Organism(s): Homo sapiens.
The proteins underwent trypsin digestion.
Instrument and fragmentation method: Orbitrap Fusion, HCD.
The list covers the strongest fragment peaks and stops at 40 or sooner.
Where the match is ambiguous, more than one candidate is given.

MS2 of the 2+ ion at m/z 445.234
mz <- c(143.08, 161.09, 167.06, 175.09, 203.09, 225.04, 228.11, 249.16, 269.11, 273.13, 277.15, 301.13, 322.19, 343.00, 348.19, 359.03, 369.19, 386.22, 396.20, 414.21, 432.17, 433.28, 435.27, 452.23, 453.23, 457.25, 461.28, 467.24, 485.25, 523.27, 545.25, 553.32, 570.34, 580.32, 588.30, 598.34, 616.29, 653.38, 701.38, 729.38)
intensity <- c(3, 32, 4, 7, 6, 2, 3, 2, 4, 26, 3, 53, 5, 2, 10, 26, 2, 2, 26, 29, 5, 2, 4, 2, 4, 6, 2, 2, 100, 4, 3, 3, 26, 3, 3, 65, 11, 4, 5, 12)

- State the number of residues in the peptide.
  Its length is 8 residues.

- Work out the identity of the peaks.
  485.25 -> b4; 598.34 -> b5; 301.13 -> b2; 161.09 -> y2; 414.21 -> b3; 570.34 -> a5; 273.13 -> a2; 396.20 -> b3-H2O; 729.38 -> b6; 348.19 -> int(YIA); 175.09 -> int(MA-CO); 457.25 -> a4; 203.09 -> int(MA); 701.38 -> a6; 277.15 -> int(YI); 580.32 -> b5-H2O; 143.08 -> y2-H2O; 467.24 -> b4-H2O; 249.16 -> int(YI-CO); 386.22 -> a3; 461.28 -> int(YIAI)

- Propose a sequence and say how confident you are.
  1. HYIAIMAA | 98%

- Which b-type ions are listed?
  b2, b3, b4, b5 and b6.

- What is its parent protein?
  Sestrin-2 (SESN2, P58004), residues 113 to 120 (not unique: other genes encoding it, 1).